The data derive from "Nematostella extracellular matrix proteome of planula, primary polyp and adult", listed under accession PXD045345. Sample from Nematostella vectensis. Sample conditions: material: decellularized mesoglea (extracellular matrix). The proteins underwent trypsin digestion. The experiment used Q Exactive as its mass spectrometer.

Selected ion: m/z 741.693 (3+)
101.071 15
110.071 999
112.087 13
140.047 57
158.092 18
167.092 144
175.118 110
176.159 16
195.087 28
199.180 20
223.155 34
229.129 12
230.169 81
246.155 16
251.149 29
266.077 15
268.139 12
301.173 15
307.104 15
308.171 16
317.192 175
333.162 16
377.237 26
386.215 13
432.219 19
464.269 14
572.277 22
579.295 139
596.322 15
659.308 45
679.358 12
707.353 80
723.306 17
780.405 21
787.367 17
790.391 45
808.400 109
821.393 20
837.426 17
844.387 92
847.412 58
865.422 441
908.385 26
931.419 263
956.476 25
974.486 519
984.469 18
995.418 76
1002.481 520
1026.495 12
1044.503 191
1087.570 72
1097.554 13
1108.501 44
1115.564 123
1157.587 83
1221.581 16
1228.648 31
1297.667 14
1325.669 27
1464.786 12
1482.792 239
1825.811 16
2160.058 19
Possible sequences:
  [TMT6plex]-FSDQTGHLISGQSGM[Oxidation]DAAR: 99%
Calculated mass: 2222.0589 Da
Backbone bonds with an ion: 15 of 18
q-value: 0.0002
Species: Nematostella vectensis
Stretches of unproven order: G11-Q12, S13-M15
Peak assignments: 110.071 -> immonium H, 1002.481 -> b(7), 974.486 -> a(7), 865.422 -> b(6), 931.419 -> y(10)-CH4SO, 1044.503 -> y(11)-CH4SO, 317.192 -> y(3), 167.092 -> GH-CO internal, 579.295 -> b(3), 1115.564 -> b(8), 175.118 -> y(1), 808.400 -> b(5), 844.387 -> y(9)-CH4SO, 1157.587 -> y(12)-CH4SO, 230.169 -> cleaved tag, 707.353 -> b(4), 995.418 -> y(10), 1087.570 -> a(8), 847.412 -> b(6)-H2O, 659.308 -> y(7)-CH4SO, 790.391 -> b(5)-H2O, 1108.501 -> y(11), 223.155 -> HL-CO internal, 1228.648 -> b(9), 251.149 -> HL internal, 195.087 -> GH internal, 377.237 -> b(1), 908.385 -> y(9), 572.277 -> y(6)-CH4SO, 780.405 -> a(5), 432.219 -> y(4), 158.092 -> y(1)-NH3, 984.469 -> b(7)-H2O, 837.426 -> a(6), 787.367 -> y(8)-CH4SO, 723.306 -> y(7), 308.171 -> GHL internal, 246.155 -> y(2), 1221.581 -> y(12), 101.071 -> immonium Q, 464.269 -> b(2), 1297.667 -> b(10)-H2O, 1097.554 -> b(8)-H2O, 112.087 -> immonium R-NH3, 679.358 -> a(4), 229.129 -> y(2)-NH3